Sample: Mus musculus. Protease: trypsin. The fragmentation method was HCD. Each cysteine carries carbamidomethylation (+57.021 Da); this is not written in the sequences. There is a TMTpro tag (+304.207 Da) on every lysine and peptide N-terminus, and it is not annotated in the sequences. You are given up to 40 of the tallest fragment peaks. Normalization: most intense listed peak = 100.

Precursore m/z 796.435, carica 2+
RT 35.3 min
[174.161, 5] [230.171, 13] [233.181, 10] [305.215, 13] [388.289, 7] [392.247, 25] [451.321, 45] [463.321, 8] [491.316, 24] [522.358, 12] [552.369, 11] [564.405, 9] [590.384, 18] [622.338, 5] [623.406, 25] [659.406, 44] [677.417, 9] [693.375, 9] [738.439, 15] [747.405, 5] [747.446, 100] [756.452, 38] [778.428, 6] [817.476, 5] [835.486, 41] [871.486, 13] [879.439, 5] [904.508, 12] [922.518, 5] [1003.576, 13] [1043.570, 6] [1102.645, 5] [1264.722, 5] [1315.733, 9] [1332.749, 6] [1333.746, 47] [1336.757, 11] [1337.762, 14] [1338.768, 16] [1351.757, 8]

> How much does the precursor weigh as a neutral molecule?
1590.855 Da, where the mass equals 2 times (m/z − 1.00728).

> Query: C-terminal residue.
Lysine (K)

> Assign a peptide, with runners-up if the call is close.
{"SVVS(ph)PDTAK": 0.99}

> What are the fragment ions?
305.215: tag ion
392.247: b1
451.321: y1
463.321: a2
491.316: b2
522.358: y2
590.384: b3
623.406: y3
659.406: b4-H3PO4
738.439: y4
747.446: prec-H3PO4++
756.452: b5-H3PO4
817.476: y5-H2O
835.486: y5
871.486: b6-H3PO4
904.508: y6-H3PO4
1003.576: y7-H3PO4
1043.570: b8-H3PO4
1102.645: y8-H3PO4

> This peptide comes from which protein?
Microtubule-associated protein 1A (Map1a, Q9QYR6), residues 1144 to 1152.